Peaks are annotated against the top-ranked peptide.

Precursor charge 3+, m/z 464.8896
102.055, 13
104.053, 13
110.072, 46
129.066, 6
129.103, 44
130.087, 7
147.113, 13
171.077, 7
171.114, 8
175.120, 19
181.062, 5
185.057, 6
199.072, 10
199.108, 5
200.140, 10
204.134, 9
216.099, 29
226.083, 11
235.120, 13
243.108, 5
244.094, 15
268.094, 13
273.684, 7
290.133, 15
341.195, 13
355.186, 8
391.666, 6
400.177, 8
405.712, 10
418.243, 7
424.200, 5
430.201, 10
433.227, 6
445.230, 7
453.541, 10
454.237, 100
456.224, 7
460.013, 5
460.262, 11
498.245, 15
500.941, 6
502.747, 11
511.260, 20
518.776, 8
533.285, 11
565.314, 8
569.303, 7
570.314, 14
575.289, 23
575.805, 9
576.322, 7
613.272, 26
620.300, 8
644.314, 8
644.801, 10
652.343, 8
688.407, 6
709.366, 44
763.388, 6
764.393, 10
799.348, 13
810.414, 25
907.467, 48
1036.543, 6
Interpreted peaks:
m/z 175.120: y1
m/z 418.243: y3
m/z 565.314: y4
m/z 652.343: y5
m/z 709.366: y6
m/z 355.186: y6^2+
m/z 810.414: y7
m/z 405.712: y7^2+
m/z 907.467: y8
m/z 454.237: y8^2+
m/z 511.260: y9^2+
m/z 575.289: y11^2+
m/z 244.094: b2
m/z 445.230: y8-H2O^2+
m/z 502.747: y9-NH3^2+
m/z 226.083: b2-H2O
m/z 216.099: a2
m/z 129.066: int(GA)
m/z 171.114: int(PT-CO)
m/z 199.108: int(PT)
m/z 243.108: int(GAN)
m/z 102.055: imm(E)
ID: NEGANPTGSFKDR
Conf.: 0.99
Other possibilities: none close
Mods: none
Molecular formula: C57H89N19O22
Error: +2.9 ppm
Cleavages seen: 9 of 12
Source protein: Threonine synthase (thrC, Q6M0Y3)
Protein positions: 96-108
Species: Methanococcus maripaludis
Neutral mass: 1391.647 Da
Apparently also in the isolation window: KKPHVNIGTIGHIDHGK, charge 4, m/z 463.52; its peaks: y1 147.113, y2 204.134, y3 341.195, y4 456.224, y5 569.303, y7 763.388

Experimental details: Species in the dataset: Nitratidesulfovibrio vulgaris str. Hildenborough and Methanococcus maripaludis S2. The sample: material: whole cells; medium: CCMA medium, anaerobic, 37 °C; time: stationary phase. Digestion was done with trypsin. Instrument: Orbitrap Exploris 480; fragmentation: HCD.